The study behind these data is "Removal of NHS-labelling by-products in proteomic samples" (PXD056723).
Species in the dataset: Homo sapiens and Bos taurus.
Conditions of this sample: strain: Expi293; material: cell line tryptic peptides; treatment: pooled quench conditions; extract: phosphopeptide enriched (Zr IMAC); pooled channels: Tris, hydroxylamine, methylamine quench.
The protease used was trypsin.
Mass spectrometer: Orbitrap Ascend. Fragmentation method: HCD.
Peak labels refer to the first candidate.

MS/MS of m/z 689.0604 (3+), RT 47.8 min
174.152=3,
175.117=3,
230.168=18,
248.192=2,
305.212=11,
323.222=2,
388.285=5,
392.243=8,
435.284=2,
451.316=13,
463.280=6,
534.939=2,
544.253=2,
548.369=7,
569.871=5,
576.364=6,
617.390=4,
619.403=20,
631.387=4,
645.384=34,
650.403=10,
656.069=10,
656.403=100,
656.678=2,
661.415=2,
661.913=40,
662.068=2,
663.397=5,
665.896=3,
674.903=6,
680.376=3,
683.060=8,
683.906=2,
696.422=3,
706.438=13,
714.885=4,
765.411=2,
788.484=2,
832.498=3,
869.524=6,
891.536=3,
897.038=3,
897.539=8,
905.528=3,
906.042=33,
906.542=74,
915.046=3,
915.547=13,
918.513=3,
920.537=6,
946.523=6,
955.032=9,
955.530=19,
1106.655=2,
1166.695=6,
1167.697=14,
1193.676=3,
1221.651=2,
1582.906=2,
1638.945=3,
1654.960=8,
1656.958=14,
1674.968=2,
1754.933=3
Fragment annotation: 451.316 (y1+ +K(+304.21)), 619.403 (y3+ +PA), 706.438 (y4+ +S), 569.871 (y5++ +K(+304.21)), 661.913 (y7++ +PS), 392.243 (b1+ +(+304.21)-S), 463.280 (b2+ +A), 576.364 (b3+ +L), 680.376 (b7++), 696.422 (y8-H3PO4++), 788.484 (y10-H3PO4++), 645.384 (b4-H3PO4+), 631.387 (b7-H3PO4++), 674.903 (b8-H3PO4++), 714.885 (b8-H2O++), 435.284 (a2+), 548.369 (a3+), 656.403 (p-H3PO4+++), 683.060 (p-H2O+++), 617.390 (int PSK(+304.21)), 305.212 (cleaved tag)
Leading candidate: (+304.21)-SALS(+79.97)PSK(+304.21)SPAK(+304.21) (prob. 0.95)
PTMs: a TMTpro tag on the N-terminus, phosphorylation on S4, a TMTpro tag on K7 and a TMTpro tag on K11; Chemical formula: C70[13C]21H157N16[15N]6O28P; Theoretical neutral mass: 2064.1802 Da; Precursor error: -10.1 ppm; Bonds covered: 8 of 10; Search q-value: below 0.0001; Neutral mass: 2064.159 Da